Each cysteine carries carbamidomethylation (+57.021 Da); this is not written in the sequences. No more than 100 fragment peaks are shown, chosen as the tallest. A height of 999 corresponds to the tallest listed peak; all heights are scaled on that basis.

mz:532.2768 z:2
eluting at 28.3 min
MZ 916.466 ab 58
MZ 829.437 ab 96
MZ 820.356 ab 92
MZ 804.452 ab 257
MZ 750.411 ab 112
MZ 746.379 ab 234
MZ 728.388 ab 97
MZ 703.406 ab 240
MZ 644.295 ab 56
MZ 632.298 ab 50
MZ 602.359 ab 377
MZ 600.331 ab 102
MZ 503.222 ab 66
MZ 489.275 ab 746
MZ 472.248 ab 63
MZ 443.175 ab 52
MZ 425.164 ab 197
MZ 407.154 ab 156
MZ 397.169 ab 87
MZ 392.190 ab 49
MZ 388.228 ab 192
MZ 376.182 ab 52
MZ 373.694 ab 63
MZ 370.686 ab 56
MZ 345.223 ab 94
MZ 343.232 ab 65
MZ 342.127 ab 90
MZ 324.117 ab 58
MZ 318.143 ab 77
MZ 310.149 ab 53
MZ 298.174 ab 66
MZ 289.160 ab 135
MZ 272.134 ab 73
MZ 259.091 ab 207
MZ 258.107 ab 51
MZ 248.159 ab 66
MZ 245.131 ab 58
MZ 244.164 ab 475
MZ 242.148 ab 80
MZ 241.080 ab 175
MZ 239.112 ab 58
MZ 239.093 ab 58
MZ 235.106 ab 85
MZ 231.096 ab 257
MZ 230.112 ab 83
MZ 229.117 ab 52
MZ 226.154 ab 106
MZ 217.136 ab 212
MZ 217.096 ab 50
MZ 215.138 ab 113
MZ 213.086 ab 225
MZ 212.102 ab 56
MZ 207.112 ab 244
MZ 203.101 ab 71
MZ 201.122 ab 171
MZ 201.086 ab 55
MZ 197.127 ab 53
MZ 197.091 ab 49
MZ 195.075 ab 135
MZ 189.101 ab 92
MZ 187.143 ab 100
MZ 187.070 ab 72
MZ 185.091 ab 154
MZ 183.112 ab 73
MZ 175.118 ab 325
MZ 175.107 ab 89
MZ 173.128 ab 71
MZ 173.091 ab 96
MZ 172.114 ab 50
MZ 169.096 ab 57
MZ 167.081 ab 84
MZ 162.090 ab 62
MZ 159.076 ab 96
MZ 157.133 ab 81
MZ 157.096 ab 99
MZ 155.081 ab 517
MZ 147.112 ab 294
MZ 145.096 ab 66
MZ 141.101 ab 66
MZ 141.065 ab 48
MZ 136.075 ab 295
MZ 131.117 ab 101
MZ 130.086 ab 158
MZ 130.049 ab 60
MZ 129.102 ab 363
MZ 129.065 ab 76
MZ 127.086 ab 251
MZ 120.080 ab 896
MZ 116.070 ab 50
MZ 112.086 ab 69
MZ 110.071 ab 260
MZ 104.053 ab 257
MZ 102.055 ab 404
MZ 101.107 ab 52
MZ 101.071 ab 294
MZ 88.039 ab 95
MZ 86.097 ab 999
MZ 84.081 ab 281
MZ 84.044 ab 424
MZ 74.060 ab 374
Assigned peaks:
74.060,Imm-T
84.044,Imm-E-H2O
84.081,Imm-K-NH3
101.071,Imm-Q
101.107,Imm-K
102.055,Imm-E
120.080,Imm-F
129.102,y1-H2O
130.086,y1-NH3
147.112,y1
207.112,a2
217.096,b2-H2O
226.154,y2-H2O
235.106,b2
244.164,y2
318.143,b3-H2O
343.232,y3
600.331,y5
728.388,y6
829.437,y7
916.466,y8
Match: FSTQEQVPK - 0.98
Mods: none | Intensity explained: 32% | Bonds covered: 7 of 8 | Organism: Sparus aurata | Order not fixed by the main ion series: E5-Q6
Likely also present: EETTLTVNR/2 at m/z 531.77, with y1 175.118, b2 259.091, y2 289.160, y3 388.228, y4 489.275, y5 602.359, y6 703.406, y7 804.452

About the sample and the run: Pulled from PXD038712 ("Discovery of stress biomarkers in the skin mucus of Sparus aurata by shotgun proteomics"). Species sampled: Sparus aurata. Sample details: material: skin mucus; treatment: hypoxia. Enzyme used for proteolysis: trypsin. The spectra were recorded on Q Exactive.